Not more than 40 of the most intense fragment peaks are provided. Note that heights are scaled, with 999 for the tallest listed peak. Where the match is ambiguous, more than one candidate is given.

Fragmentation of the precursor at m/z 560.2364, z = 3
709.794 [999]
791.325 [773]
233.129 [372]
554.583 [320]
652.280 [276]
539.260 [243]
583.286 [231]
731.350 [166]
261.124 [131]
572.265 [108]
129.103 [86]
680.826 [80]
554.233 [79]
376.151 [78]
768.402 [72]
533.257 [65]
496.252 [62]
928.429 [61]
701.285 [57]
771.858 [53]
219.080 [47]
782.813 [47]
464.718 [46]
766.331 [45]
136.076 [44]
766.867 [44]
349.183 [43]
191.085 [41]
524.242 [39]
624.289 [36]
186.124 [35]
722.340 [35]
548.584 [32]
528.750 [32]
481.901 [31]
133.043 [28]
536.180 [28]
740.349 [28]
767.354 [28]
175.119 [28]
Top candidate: PYDC(cam)SQC(cam)GKSFSSR - confident
Modified residues: carbamidomethylation on C4 and carbamidomethylation on C7; Theoretical neutral mass: 1677.6875 Da; Precursor mass error: -0.1 ppm; Share of listed intensity explained: 72%; Backbone bonds with an ion: 11 of 13; Neutral mass: 1677.687 Da
Matched peaks:
- 133.04: immonium C(cam)
- 136.08: immonium Y
- 175.12: y1
- 186.12: internal-GK
- 233.13: a2
- 261.12: b2
- 349.18: y3
- 376.15: b3
- 464.72: y8++
- 496.25: y4
- 528.75: y9++
- 536.18: b4
- 554.23: prec-H2O+++
- 572.27: y10++
- 583.29: y5
- 652.28: y11++
- 701.29: y12-NH3++
- 709.79: y12++
- 768.40: y7
- 782.81: y13-NH3++
- 791.33: y13++
- 928.43: y8

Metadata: The sample: run type: standard. Fragmentation by HCD. The peptides are synthetic standards.